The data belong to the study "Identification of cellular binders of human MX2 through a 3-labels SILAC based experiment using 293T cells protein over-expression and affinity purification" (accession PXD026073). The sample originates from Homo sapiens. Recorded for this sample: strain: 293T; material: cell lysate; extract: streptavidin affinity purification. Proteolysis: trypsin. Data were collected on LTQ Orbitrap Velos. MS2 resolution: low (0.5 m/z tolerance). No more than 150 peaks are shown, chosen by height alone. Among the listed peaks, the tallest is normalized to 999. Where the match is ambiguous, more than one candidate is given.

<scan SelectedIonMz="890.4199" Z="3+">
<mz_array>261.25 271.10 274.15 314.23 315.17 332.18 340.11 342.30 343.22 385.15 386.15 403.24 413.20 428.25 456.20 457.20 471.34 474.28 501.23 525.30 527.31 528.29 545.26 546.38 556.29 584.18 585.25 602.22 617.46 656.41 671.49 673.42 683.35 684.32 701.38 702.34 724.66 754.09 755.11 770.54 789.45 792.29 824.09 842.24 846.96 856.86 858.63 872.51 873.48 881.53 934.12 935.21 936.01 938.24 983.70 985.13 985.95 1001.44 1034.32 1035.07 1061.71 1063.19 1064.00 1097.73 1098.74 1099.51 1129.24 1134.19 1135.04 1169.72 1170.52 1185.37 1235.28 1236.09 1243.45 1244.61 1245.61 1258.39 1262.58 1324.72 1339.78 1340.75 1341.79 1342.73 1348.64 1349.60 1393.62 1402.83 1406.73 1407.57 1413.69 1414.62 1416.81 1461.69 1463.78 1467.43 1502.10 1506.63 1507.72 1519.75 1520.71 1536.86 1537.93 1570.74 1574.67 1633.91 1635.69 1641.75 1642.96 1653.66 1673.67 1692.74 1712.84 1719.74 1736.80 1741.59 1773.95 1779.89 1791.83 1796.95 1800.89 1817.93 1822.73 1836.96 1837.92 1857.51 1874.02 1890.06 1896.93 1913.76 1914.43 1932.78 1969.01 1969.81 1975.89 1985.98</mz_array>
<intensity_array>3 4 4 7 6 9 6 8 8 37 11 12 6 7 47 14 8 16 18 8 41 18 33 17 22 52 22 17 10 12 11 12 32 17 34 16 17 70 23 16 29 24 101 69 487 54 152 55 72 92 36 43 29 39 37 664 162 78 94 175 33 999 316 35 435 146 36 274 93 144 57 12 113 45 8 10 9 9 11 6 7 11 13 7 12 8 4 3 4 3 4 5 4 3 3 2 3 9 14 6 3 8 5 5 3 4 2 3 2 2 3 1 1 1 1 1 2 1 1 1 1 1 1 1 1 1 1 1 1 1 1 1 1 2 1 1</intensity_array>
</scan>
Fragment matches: 556.29 (y4), 1001.44 (y8), 985.13 (y17^2), 1034.32 (y18^2), 1063.19 (y19^2), 1098.74 (y20^2), 1134.19 (y21^2), 1169.72 (y22^2), 1235.28 (y23^2), 824.09 (y23^3), 545.26 (b6), 701.38 (b8), 385.15 (b4-H2O), 456.20 (b5-H2O), 527.31 (b6-H2O), 584.18 (b7-H2O), 683.35 (b8-H2O), 386.15 (b4-H2O iso1), 457.20 (b5-H2O iso1), 528.29 (b6-H2O iso1), 585.25 (b7-H2O iso1), 684.32 (b8-H2O iso1), 702.34 (b8 iso1)
Matches:
1) SIMAAAGVPVVEGYHGEDQSDQC[+57.0215]LK[+8.0142] (0.99)
Monoisotopic mass: 2668.2353 Da
Precursor mass error: +1.0 ppm
Bond coverage: 9 of 24
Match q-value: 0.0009
Protein match: Methylcrotonoyl-CoA carboxylase subunit alpha, mitochondrial (MCCC1, Q96RQ3)
Residues: 168-192
Taxon: Homo sapiens
Residues the ladder does not order: S1-I2, P9-E17, D18-D21, Q22-K25